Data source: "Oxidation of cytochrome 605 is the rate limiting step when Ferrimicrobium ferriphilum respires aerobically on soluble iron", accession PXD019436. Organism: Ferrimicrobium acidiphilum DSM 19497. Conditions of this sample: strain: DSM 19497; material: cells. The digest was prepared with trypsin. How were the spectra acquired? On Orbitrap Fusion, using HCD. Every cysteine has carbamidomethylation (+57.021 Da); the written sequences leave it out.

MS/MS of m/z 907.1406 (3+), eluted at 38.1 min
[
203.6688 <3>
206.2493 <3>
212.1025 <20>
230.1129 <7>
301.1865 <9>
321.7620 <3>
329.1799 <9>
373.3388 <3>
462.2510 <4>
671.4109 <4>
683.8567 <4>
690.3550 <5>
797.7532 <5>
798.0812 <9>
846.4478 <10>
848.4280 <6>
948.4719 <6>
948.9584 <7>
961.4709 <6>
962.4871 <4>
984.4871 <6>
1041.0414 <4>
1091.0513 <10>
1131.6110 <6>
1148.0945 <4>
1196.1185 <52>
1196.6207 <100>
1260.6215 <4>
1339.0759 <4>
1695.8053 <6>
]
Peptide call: GTAVPITLASNPSHLEAVDGVVEGMVR - 0.90
Molecular formula: C117H195N33O39S
Error: -0.4 ppm
Matched intensity: 75%
Species: Ferrimicrobium acidiphilum
Neutral mass: 2718.400 Da
Peptide ends: one end was not made by the enzyme
Residues the ladder does not order: G1-A3, P5-I6, T7-A9, S10-L15, E16-V18, G20-V21, V22-E23, G24-R27
Assignments:
* 462.2510 = y4
* 690.3550 = y6
* 846.4478 = y8
* 961.4709 = y9
* 1260.6215 = y12
* 948.4719 = y18^2
* 1091.0513 = y21^2
* 1196.1185 = y23^2
* 230.1129 = b3
* 329.1799 = b4
* 212.1025 = b3-H2O
* 301.1865 = a4
* 1196.6207 = y23^2 M+1